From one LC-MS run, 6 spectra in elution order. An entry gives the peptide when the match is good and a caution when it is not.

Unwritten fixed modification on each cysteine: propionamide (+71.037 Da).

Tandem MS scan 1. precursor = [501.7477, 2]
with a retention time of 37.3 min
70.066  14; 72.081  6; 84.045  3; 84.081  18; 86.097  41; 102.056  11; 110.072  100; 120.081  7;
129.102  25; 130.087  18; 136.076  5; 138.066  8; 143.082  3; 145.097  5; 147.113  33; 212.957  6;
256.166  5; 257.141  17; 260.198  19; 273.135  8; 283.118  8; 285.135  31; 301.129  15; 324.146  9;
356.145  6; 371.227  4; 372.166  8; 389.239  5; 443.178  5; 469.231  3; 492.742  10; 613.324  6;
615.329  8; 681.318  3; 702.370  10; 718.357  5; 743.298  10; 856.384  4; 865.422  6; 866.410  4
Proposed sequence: HFSP[Oxidation]EELK, likely
Peak labels: 147.11 -> y(1) | 260.20 -> y(2) | 389.24 -> y(3) | 718.36 -> y(6) | 865.42 -> y(7) | 285.14 -> b(2) | 372.17 -> b(3) | 743.30 -> b(6) | 856.38 -> b(7) | 129.10 -> y(1)-H2O | 130.09 -> y(1)-NH3 | 371.23 -> y(3)-H2O | 613.32 -> y(5)-H2O | 257.14 -> a(2) | 492.74 -> parent-H2O^2 | 70.07 -> imm(P) | 84.05 -> imm(E-H2O) | 84.08 -> imm(K-NH3) | 86.10 -> imm(L/I) | 102.06 -> imm(E) | 110.07 -> imm(H) | 120.08 -> imm(F)

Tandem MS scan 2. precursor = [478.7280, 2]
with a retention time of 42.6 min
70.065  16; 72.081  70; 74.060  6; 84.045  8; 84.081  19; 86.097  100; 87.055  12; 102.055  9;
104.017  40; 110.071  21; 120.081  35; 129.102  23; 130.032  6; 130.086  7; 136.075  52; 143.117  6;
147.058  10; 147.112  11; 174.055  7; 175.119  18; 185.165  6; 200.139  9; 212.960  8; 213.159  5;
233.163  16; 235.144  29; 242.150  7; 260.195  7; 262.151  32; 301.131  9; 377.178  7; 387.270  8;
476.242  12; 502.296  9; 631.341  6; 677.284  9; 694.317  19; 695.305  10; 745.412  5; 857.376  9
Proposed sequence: VYW[Dioxidation]VDSR, very likely
Calculated mass: 955.4399 Da | Explained intensity: 37% | Protein match: Low-density lipoprotein receptor-related protein 2 (LRP2, F1N6H1) | Order taken from the database: none
Peak labels: 175.12 -> y(1) | 262.15 -> y(2) | 377.18 -> y(3) | 476.24 -> y(4) | 694.32 -> y(5) | 857.38 -> y(6) | 695.31 -> b(5) | 235.14 -> a(2) | 72.08 -> imm(V) | 136.08 -> imm(Y)

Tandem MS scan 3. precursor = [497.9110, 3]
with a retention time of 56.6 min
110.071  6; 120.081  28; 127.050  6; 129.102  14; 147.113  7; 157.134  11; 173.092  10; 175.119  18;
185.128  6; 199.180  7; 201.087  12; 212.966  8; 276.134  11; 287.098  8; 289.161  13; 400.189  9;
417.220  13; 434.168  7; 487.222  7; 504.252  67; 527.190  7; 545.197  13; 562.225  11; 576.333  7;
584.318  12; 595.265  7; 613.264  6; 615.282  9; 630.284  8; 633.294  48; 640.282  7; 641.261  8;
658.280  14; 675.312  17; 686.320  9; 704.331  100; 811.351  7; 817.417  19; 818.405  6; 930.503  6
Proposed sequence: GN[Deamidated]NFQILAESQNR, toss-up / GNN[Deamidated]FQILAESQNR, long shot
Protein match: Low-density lipoprotein receptor-related protein 2 (LRP2, F1N6H1)
Peak labels (first sequence): 175.12 -> y(1) | 289.16 -> y(2) | 417.22 -> y(3) | 504.25 -> y(4) | 633.29 -> y(5) | 704.33 -> y(6) | 817.42 -> y(7) | 930.50 -> y(8) | 287.10 -> b(3) | 434.17 -> b(4) | 562.23 -> b(5) | 675.31 -> b(6) | 400.19 -> y(3)-NH3 | 487.22 -> y(4)-NH3 | 615.28 -> y(5)-H2O | 686.32 -> y(6)-H2O | 545.20 -> b(5)-NH3 | 658.28 -> b(6)-NH3 | 157.13 -> LA-CO internal | 173.09 -> AE-CO internal | 185.13 -> LA internal | 201.09 -> AE internal | 276.13 -> FQ internal | 120.08 -> imm(F)

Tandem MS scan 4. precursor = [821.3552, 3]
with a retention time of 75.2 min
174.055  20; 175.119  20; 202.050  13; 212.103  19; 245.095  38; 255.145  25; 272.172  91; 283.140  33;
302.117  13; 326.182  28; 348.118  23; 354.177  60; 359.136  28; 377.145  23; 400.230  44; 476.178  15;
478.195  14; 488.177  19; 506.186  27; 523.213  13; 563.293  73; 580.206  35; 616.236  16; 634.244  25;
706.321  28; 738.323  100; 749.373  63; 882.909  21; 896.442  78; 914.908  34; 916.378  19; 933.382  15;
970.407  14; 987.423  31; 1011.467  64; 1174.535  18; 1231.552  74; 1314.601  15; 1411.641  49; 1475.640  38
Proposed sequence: GTW[Dioxidation]EQPGGAAPM[Oxidation]GYDFWYQPR, likely
Peak labels: 175.12 -> y(1) | 272.17 -> y(2) | 400.23 -> y(3) | 563.29 -> y(4) | 749.37 -> y(5) | 896.44 -> y(6) | 1011.47 -> y(7) | 1174.54 -> y(8) | 1231.55 -> y(9) | 1475.64 -> y(11) | 738.32 -> y(11)^2 | 914.91 -> y(16)^2 | 377.15 -> b(3) | 506.19 -> b(4) | 634.24 -> b(5) | 916.38 -> b(9) | 987.42 -> b(10) | 255.15 -> y(2)-NH3 | 1411.64 -> y(11)-CH4SO | 706.32 -> y(11)-CH4SO^2 | 882.91 -> y(16)-CH4SO^2 | 359.14 -> b(3)-H2O | 488.18 -> b(4)-H2O | 616.24 -> b(5)-H2O | 478.20 -> a(4) | 212.10 -> PGG internal | 245.10 -> PM[Oxidation] internal | 283.14 -> QPG internal | 302.12 -> PM[Oxidation]G internal | 348.12 -> W[Dioxidation]E internal | 354.18 -> PGGAA internal | 476.18 -> W[Dioxidation]EQ internal | 580.21 -> PM[Oxidation]GYD internal

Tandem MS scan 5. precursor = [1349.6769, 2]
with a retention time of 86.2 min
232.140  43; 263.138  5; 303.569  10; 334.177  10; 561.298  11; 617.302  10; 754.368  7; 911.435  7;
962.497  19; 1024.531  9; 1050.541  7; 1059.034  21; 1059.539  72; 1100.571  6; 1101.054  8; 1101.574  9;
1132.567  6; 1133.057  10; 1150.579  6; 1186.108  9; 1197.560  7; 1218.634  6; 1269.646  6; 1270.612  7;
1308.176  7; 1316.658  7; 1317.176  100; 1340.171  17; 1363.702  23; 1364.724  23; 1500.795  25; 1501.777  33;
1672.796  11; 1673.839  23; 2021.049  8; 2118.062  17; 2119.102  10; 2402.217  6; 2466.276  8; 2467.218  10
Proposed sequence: YVAVM[Oxidation]PPHIGDHPLTGAYTVTLDGR as its M+2 isotope, very likely
Calculated mass: 2695.3428 Da | Explained intensity: 46% | Protein match: Flavin reductase (NADPH) (BLVRB, P52556) | Order taken from the database: Y1-V2, P6-H8, G10-D11, P13-V20, T21-D23, G24-R25
Peak labels: 232.14 -> y(2) | 561.30 -> y(5) | 1363.70 -> y(13) | 1500.80 -> y(14) | 1672.80 -> y(16) | 1059.03 -> y(20)^2 | 1132.57 -> y(21)^2 | 263.14 -> b(2) | 334.18 -> b(3) | 911.44 -> b(8) | 1024.53 -> b(9) | 1050.54 -> y(20)-NH3^2 | 2118.06 -> b(20)-H2O | 1059.54 -> b(20)-H2O^2 | 1340.17 -> parent-NH3^2 | 617.30 -> PPHIGD internal

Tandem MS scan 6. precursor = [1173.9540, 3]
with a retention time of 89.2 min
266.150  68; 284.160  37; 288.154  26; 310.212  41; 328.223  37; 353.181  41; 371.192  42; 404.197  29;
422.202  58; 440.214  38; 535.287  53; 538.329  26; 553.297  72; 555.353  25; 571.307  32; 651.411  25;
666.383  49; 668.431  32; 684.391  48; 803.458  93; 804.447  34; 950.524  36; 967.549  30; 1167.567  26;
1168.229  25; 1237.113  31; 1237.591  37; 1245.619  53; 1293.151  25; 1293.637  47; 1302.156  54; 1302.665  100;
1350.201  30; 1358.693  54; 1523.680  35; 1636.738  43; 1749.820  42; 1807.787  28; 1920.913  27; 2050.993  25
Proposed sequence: LTLLNLQGNPLCQAEGSSEHLAELLPSVSSILT as its M+1 isotope, toss-up
Peak labels: 803.46 -> y(8) | 328.22 -> b(3) | 555.35 -> b(5) | 668.43 -> b(6) | 967.55 -> b(9) | 1245.62 -> b(23)^2 | 1302.16 -> b(24)^2 | 1358.69 -> b(25)^2 | 310.21 -> b(3)-H2O | 538.33 -> b(5)-NH3 | 651.41 -> b(6)-NH3 | 950.52 -> b(9)-NH3 | 1237.11 -> b(23)-NH3^2 | 1293.15 -> b(24)-H2O^2 | 1293.64 -> b(24)-NH3^2 | 1350.20 -> b(25)-NH3^2 | 266.15 -> PSV-H2O internal | 284.16 -> PSV internal | 288.15 -> SSI internal | 371.19 -> PSVS internal | 571.31 -> PSVSSI internal | 1302.67 -> b(24)^2 isotope

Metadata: Material from Bos taurus was analysed. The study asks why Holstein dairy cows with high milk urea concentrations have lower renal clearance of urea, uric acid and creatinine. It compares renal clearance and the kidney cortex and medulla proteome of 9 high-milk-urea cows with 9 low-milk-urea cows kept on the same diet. Experimental condition: strain: German Holstein; material: kidney cortex and medulla; medium: total mixed ration, 15% crude protein. Cleavage enzyme: trypsin. The experiment used Q Exactive HF as its mass spectrometer.